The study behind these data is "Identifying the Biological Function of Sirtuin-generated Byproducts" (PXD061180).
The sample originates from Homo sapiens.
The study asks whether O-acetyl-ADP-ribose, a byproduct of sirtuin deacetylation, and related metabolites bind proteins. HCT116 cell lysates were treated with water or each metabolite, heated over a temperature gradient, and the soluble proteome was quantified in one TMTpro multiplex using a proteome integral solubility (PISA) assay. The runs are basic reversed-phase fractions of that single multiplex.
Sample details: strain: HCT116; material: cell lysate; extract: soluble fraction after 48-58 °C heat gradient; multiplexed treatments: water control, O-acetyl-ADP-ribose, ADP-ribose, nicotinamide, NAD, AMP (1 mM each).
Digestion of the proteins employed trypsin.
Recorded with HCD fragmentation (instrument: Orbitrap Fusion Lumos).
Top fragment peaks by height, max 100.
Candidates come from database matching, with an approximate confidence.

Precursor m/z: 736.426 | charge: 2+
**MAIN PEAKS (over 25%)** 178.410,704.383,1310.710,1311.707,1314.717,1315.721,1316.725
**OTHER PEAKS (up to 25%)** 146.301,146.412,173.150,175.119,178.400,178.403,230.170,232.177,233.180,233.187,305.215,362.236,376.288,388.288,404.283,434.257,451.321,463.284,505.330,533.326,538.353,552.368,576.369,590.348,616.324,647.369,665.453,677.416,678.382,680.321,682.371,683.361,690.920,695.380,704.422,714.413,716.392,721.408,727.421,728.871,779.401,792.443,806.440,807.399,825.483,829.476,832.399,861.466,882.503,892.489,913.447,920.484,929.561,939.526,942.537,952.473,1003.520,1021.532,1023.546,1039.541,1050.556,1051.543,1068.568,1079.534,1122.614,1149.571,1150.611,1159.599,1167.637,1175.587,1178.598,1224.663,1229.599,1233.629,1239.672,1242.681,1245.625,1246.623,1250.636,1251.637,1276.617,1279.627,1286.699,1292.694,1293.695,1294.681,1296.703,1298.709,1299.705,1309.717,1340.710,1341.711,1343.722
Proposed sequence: [TMTpro]-VEGGC[Carbamidomethyl]ITK[TMTpro]
Certainty: more likely than not
Next best: [TMTpro]-VEGGC[Carbamidomethyl]LTK[TMTpro] - less likely
The I/L forms fit the peaks equally well.
Interpreted peaks, assuming the first:
1068.568	y7
404.283	b1
939.526	y6
451.321	y1
552.368	y2
305.215	cleaved tag
807.399	b5
920.484	b6
1021.532	b7
533.326	b2
376.288	a1
665.453	y3
882.503	y5
590.348	b3
779.401	a5
727.421	prec-H2O++
1051.543	y7-NH3
647.369	b4
825.483	y4
892.489	a6
1050.556	y7-H2O
1003.520	b7-H2O
505.330	a2